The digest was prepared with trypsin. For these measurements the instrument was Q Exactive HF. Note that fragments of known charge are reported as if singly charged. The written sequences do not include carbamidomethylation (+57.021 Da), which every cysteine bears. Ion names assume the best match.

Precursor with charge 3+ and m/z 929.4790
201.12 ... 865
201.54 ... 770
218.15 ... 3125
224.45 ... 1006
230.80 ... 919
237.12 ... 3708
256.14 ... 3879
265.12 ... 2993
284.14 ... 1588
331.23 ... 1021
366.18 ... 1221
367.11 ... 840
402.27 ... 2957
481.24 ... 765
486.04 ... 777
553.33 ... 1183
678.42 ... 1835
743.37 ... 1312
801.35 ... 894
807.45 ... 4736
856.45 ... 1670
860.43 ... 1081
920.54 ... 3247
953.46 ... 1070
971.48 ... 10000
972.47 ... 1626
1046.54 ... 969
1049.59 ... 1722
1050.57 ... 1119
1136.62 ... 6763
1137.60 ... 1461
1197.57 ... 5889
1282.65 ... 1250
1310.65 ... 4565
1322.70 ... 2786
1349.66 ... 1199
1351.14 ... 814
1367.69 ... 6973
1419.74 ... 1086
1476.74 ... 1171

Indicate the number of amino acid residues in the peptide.
Number of residues: 24.

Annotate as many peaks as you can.
b8 at 971.48; b12 at 1367.69; y10 at 1136.62; b10 at 1197.57; y7 at 807.45; b11 at 1310.65; int(PW-CO) at 256.14; a2 at 237.12; y8 at 920.54; y2 at 218.15; b2 at 265.12; y4 at 402.27; y11 at 1322.70; y6 at 678.42; y9 at 1049.59; b7 at 856.45; int(PW) at 284.14; b6 at 743.37; int(VEH) at 366.18; b12-H2O at 1349.66; y12 at 1419.74; b15-H2O 2+ at 860.43; b8-H2O at 953.46; y3 at 331.23; y2-NH3 at 201.12

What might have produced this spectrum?
TYIVEHLDPELGPWSELEYIAIAK, 99%

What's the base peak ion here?
m/z: 971.48 | Ion: b8 | Description: the first 8 residues (TYIVEHLD), charge 1+

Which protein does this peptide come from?
DUF431 domain-containing protein (BJF96_g7120, A0A2J8EJ39), residues 8 to 31.

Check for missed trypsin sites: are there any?
There are none.